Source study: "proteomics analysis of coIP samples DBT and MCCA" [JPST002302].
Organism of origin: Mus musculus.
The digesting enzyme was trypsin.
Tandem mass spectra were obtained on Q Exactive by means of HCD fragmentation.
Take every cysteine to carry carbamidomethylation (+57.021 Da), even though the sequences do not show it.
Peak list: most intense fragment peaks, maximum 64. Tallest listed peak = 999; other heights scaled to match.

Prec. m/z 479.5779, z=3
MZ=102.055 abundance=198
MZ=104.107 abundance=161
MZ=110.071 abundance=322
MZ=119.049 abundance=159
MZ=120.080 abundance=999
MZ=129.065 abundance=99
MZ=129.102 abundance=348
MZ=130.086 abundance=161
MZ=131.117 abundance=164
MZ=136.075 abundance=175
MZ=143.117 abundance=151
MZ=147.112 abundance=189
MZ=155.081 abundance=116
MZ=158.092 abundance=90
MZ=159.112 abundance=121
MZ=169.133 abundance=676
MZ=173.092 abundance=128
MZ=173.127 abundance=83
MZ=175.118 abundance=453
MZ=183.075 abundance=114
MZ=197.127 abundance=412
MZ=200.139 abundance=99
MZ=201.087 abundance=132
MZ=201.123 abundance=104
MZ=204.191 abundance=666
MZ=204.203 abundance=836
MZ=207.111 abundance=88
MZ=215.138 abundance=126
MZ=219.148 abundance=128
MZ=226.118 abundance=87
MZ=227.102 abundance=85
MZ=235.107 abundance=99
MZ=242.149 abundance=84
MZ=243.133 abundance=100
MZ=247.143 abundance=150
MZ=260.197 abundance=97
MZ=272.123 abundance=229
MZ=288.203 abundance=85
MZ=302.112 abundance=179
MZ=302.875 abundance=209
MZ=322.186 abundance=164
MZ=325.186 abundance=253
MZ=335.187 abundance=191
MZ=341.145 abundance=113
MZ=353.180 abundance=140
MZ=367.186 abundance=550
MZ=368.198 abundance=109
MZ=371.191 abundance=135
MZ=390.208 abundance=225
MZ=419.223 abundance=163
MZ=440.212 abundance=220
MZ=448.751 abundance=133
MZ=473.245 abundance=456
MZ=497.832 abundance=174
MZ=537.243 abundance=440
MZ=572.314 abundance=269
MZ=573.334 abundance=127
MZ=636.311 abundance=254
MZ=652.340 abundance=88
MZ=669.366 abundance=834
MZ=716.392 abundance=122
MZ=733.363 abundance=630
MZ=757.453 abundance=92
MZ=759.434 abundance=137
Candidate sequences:
1) EAAVFSVPVM[Oxidation]TNR, 0.99
Elemental formula: C62H101N17O20S
Calculated monoisotopic mass: 1435.7130 Da
Backbone bonds with an ion: 8 of 12
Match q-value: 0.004
Residues whose order the peaks leave open: E1-A2, F5-V7, T11-N12
Annotation: 102.055 -> a1, 120.080 -> imm(F), 158.092 -> y1-NH3, 173.092 -> a2, 175.118 -> y1, 183.075 -> b2-H2O, 201.087 -> b2, 242.149 -> AAV internal, 272.123 -> b3, 335.187 -> y6-CH4SO(2+), 353.180 -> b4-H2O, 367.186 -> y6(2+), 371.191 -> b4, 390.208 -> y3, 473.245 -> y4-CH4SO, 537.243 -> y4, 572.314 -> y5-CH4SO, 636.311 -> y5, 669.366 -> y6-CH4SO, 733.363 -> y6